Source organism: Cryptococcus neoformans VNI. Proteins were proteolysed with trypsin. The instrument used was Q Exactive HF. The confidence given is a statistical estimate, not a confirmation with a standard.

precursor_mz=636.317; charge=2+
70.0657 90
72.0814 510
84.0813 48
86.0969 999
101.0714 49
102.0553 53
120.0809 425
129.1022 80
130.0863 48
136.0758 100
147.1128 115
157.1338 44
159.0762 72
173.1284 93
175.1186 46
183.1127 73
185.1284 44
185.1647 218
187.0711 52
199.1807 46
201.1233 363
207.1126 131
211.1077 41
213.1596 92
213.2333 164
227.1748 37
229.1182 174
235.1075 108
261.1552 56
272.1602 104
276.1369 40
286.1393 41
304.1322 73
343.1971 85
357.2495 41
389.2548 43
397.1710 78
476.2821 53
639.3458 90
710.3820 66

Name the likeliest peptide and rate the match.
  EVADFAYTLSR 99%

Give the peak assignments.
72.0814 (Imm-V), 86.0969 (Imm-L/I), 102.0553 (a1), 120.0809 (Imm-F), 136.0758 (Imm-Y), 159.0762 (int. AD-CO), 175.1186 (y1), 187.0711 (int. AD), 201.1233 (a2), 207.1126 (int. AY-CO), 211.1077 (b2-H2O), 229.1182 (b2), 235.1075 (int. AY), 272.1602 (a3), 286.1393 (int. VAD), 397.1710 (b4-H2O), 476.2821 (y4), 639.3458 (y5), 710.3820 (y6)

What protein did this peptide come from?
Imidazole glycerol phosphate synthase hisHF (CNAG_00743, J9VFK1), residues 197 to 207.

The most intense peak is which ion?
The peak at m/z 86.0969 is assigned to Imm-L/I, which represents the immonium ion of leucine or isoleucine.

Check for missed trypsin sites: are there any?
No site was missed.

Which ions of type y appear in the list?
y1, y4, y5 and y6.